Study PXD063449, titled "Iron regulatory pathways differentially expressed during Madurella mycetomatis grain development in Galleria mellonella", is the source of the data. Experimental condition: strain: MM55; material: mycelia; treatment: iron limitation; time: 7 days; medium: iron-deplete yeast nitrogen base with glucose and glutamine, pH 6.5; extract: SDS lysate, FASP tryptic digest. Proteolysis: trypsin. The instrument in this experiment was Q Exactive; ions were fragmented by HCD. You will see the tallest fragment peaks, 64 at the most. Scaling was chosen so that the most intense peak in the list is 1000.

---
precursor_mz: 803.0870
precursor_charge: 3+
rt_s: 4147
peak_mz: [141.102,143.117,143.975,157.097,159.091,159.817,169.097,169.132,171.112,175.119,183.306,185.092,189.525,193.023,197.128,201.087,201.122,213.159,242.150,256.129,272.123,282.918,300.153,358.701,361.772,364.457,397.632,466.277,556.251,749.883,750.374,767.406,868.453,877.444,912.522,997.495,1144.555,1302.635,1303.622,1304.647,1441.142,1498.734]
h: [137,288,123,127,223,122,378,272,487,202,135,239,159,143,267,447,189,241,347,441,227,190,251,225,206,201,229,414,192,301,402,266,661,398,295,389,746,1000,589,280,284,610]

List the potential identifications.
* VAEALGLPASPVSAFETSVDKYR, probability 99%

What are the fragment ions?
141.102	internal PA-CO
143.117	a2
157.097	internal SP-CO
169.097	internal PA
169.132	internal PV-CO
171.112	b2
175.119	y1
185.092	internal SP
197.128	internal PV
201.087	internal AE
242.150	internal ALG
256.129	internal PAS
272.123	internal AEA
300.153	b3
466.277	y3
749.883	y13(2+)
750.374	y6-NH3
767.406	y6
868.453	y7
877.444	y16(2+)
997.495	y8
1144.555	y9
1302.635	y11
1498.734	y13

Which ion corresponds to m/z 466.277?
Peak at m/z 466.277, assigned y3: the last 3 residues (KYR), charge 1+.

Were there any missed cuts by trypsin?
The number of missed sites is 1: after K21.

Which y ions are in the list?
y1, y3, y6, y7, y8, y9, y11, y13 and y16.

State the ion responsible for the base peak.
That peak, m/z 1302.635, is y11: the last 11 residues (SAFETSVDKYR), charge 1+.